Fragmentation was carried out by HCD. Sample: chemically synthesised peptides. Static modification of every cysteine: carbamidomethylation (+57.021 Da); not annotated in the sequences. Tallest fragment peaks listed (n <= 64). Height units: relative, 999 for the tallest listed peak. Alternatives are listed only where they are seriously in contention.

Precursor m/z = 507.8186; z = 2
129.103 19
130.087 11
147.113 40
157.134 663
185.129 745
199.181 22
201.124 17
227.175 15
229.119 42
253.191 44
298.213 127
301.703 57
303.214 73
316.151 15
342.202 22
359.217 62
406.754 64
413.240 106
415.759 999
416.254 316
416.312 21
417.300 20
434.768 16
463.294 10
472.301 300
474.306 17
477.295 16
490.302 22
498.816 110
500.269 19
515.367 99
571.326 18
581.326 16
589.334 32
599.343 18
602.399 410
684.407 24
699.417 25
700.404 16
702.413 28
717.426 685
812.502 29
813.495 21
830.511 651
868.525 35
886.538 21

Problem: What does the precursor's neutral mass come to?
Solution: With 1.00728 as the proton mass, (m/z − 1.00728) × 2 = 1013.623 Da.

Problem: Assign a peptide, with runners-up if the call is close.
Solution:
  ALLDSVIRK [0.99]

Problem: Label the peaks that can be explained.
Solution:
- 147.113: y1
- 303.214: y2
- 515.367: y4
- 602.399: y5
- 301.703: y5++
- 717.426: y6
- 359.217: y6++
- 830.511: y7
- 415.759: y7++
- 472.301: y8++
- 185.129: b2
- 298.213: b3
- 413.240: b4
- 500.269: b5
- 599.343: b6
- 868.525: b8
- 434.768: b8++
- 129.103: y1-H2O
- 130.087: y1-NH3
- 699.417: y6-H2O
- 700.404: y6-NH3
- 812.502: y7-H2O
- 406.754: y7-H2O++
- 463.294: y8-H2O++
- 581.326: b6-H2O
- 157.134: a2
- 498.816: prec-H2O++
- 199.181: internal LL-CO
- 201.124: internal LD-CO
- 227.175: internal LL
- 229.119: internal LD
- 316.151: internal LDS
- 342.202: internal LLD

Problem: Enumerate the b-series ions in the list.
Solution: b2, b3, b4, b5, b6 and b8.